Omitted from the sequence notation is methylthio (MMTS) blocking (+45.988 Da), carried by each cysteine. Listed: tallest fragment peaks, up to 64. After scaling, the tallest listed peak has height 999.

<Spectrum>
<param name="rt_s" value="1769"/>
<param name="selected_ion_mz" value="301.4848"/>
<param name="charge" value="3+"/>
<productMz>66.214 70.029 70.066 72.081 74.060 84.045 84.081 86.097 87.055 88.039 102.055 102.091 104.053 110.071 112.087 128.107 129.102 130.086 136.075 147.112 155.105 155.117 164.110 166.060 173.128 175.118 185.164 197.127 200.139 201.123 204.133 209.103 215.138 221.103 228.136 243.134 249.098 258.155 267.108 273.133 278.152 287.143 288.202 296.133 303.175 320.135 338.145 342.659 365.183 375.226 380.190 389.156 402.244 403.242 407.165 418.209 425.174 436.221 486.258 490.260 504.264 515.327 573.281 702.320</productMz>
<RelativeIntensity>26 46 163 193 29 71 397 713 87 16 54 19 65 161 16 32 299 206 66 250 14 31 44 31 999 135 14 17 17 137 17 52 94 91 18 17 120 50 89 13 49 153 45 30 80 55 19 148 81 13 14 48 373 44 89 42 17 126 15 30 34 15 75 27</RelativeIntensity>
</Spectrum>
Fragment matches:
147.11  y1
74.06  y1 2+
278.15  y2
365.18  y3
436.22  y4
573.28  y5
287.14  y5 2+
702.32  y6
201.12  b2
129.10  y1-H2O
130.09  y1-NH3
418.21  y4-H2O
342.66  y6-H2O 2+
173.13  a2
209.10  int HA
215.14  int LE-CO
243.13  int LE
249.10  int EH-H2O
267.11  int EH
296.13  int HAS
320.14  int EHA-H2O
338.15  int EHA
380.19  int LEH
425.17  int EHAS
84.05  Imm-E-H2O
84.08  Imm-K-NH3
86.10  Imm-L/I
102.06  Imm-E
104.05  Imm-M
110.07  Imm-H
Leading candidate: SLEHASMK
Reliability: 99%
Molecular formula: C37H63N11O13S
Monoisotopic mass: 901.4328 Da
Precursor mass error: -0.2 ppm
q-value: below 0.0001
Protein's organism: Saccharomyces cerevisiae

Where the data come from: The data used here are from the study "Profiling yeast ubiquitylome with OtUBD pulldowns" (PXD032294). The origin of the sample is Saccharomyces cerevisiae. Experimental condition: material: whole cell lysate, affinity pulldown eluate; medium: YPD; time: mid-exponential phase. Proteins were subjected to digestion with trypsin. Run on Q Exactive.